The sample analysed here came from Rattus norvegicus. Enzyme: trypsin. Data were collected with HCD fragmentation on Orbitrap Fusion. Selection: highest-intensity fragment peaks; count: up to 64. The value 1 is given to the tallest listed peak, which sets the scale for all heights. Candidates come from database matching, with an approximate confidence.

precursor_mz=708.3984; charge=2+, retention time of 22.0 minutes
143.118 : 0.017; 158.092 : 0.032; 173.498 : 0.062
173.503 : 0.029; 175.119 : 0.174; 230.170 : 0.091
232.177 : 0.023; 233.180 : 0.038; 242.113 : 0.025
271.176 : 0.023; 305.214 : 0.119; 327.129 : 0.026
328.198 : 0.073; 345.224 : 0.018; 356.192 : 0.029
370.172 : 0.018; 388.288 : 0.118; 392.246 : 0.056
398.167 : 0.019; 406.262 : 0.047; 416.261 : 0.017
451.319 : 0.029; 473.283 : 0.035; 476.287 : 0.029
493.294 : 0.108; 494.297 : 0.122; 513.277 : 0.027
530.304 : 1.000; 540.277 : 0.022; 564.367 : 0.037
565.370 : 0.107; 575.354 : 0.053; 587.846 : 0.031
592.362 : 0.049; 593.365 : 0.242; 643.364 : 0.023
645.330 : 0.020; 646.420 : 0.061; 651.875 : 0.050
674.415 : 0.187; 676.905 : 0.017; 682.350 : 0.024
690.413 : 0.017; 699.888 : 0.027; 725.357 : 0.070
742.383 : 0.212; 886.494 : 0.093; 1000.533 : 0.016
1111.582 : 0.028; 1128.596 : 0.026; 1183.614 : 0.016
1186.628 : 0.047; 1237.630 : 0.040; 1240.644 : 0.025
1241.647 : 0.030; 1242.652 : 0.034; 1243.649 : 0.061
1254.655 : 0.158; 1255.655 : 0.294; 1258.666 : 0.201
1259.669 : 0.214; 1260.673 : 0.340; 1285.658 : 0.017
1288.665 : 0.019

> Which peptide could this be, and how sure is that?
[Acetyl]-AQK[TMTpro]PDGGAGLR
Certainty: high

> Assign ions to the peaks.
530.304 = y6; 742.383 = y8; 674.415 = b3; 175.119 = y1; 305.214 = tag ion; 886.494 = b5; 328.198 = y3-NH3; 725.357 = y8-NH3; 646.420 = a3; 651.875 = y10^2; 473.283 = y5; 158.092 = y1-NH3; 587.846 = y9^2; 699.888 = precursor-NH3^2; 513.277 = y6-NH3; 1128.596 = b9; 327.129 = internal PDGG; 242.113 = b2; 271.176 = y2-NH3; 643.364 = y10-NH3^2; 645.330 = y7; 398.167 = internal PDGGA; 345.224 = y3; 416.261 = y4; 1000.533 = b7

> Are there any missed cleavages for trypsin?
None present.